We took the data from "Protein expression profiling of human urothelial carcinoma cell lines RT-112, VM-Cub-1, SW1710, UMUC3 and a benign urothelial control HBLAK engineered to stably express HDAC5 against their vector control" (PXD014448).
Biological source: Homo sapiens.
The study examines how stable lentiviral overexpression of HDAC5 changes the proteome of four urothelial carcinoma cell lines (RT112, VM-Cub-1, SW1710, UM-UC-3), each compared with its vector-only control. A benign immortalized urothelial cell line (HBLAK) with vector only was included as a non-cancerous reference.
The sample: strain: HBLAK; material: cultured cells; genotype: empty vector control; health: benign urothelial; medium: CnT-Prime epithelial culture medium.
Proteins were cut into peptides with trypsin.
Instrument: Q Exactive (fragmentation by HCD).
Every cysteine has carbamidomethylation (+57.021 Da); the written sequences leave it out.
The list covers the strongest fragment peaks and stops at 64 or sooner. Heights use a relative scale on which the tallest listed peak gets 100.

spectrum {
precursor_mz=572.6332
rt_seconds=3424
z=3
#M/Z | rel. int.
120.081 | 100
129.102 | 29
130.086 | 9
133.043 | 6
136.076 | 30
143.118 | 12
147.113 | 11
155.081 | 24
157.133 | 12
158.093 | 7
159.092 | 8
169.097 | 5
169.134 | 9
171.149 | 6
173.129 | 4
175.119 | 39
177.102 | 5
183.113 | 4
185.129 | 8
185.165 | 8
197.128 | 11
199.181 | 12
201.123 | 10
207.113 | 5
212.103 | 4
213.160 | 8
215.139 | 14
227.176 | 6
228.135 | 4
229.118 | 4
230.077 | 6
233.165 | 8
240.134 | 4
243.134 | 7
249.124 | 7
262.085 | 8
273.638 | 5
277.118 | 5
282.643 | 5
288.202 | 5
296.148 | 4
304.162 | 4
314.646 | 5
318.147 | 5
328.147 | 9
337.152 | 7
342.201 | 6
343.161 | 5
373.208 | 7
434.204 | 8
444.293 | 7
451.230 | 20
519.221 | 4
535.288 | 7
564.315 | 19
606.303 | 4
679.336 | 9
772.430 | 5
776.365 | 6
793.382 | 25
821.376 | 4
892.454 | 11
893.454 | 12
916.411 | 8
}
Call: QDGVLAVTCAQEGVIR
P(correct): 0.75
Other candidates: another sequence or form, 0.25
Observed mass: 1714.878 Da
Fragment annotation: y1 at 175.119; y2 at 288.202; y4 at 444.293; y7 at 772.430; y1-NH3 at 158.093; y6-H2O++ at 342.201; C(cam) immonium at 133.043